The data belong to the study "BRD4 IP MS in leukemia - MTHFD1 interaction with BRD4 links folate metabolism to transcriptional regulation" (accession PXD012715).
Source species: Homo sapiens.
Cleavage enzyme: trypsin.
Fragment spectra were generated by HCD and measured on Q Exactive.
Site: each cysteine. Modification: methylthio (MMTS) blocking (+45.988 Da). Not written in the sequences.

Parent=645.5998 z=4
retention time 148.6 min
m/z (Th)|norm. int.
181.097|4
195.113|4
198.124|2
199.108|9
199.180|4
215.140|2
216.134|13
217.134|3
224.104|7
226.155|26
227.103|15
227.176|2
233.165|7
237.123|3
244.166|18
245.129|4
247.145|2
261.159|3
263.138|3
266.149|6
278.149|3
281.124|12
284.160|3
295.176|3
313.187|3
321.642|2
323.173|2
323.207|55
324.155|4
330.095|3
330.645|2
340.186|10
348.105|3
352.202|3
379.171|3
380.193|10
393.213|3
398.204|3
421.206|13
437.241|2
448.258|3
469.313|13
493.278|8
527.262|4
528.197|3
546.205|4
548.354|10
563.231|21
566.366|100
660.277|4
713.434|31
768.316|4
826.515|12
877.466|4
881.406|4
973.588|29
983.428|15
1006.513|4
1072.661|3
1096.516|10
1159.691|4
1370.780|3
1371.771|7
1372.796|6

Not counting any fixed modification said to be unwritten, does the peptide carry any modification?
None to report.

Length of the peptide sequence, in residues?
Length: 24 residues.

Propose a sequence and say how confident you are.
SKPTCPPPELLGGPSVFIFPPKPK
Certainty: almost certain

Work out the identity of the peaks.
195.113: PP internal
198.124: b2-H2O+
199.108: b2-NH3+
199.180: LL-CO internal
216.134: b2+
217.134: FP-CO internal
226.155: y2-H2O+
227.103: PE internal
227.176: LL internal
233.165: FI-CO internal
244.166: y2+
245.129: FP internal
247.145: VF internal
261.159: FI internal
266.149: PSV-H2O internal
284.160: PSV internal
295.176: b3-H2O+
313.187: b3+
321.642: b6-H2O++
323.207: PPK internal
324.155: PPE internal
330.095: PTC-H2O internal
330.645: b6++
340.186: PEL internal
348.105: PTC internal
379.171: b7++
421.206: PPPE internal
437.241: PPEL internal
469.313: y4+
546.205: b5-NH3+
563.231: b5+
566.366: y5+
713.434: y6+
826.515: y7+
973.588: y8+
983.428: b9+
1072.661: y9+
1096.516: b10+
1159.691: y10+
1370.780: y13+

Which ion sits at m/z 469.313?
At m/z 469.313 the ion is y4+, which denotes the last 4 residues (PKPK), charge 1+.

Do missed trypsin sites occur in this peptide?
No, none.

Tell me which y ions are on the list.
y2, y4, y5, y6, y7, y8, y9, y10 and y13.

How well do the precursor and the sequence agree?
Calc. m/z 645.5996, error +0.4 ppm.